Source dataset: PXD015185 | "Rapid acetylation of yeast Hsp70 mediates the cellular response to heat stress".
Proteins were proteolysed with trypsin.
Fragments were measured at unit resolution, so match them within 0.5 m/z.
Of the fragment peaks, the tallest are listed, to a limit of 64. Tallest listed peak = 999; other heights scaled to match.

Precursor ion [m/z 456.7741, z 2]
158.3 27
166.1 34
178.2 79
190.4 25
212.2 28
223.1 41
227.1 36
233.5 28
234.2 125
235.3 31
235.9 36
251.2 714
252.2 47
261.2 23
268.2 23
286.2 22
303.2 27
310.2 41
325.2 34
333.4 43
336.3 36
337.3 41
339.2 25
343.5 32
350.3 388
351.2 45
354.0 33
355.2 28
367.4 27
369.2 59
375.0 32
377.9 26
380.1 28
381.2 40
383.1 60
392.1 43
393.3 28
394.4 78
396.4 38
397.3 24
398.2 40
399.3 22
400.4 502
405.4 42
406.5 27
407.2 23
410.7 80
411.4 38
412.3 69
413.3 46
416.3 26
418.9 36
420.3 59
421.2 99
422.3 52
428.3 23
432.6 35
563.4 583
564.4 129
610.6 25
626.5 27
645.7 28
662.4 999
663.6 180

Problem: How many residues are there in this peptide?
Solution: Peptide length = 7 residues.

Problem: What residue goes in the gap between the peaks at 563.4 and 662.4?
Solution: Gap 99.0: valine (V), residue mass 99.1.

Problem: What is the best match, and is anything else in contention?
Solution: LHVFLQR
Certainty: near certain

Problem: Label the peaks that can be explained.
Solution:
y5 662.4
b2 251.2
y4 563.4
y6++ 400.4
b3 350.3
y5 M+1 663.6
y4 M+1 564.4
b2-NH3 234.2
b3 M+1 351.2
y2 303.2
y3 416.3

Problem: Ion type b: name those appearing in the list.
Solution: b2 and b3.

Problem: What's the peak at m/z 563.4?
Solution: The identity of the m/z 563.4 peak is y4: the last 4 residues (FLQR), charge 1+.

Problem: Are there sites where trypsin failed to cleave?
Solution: Zero.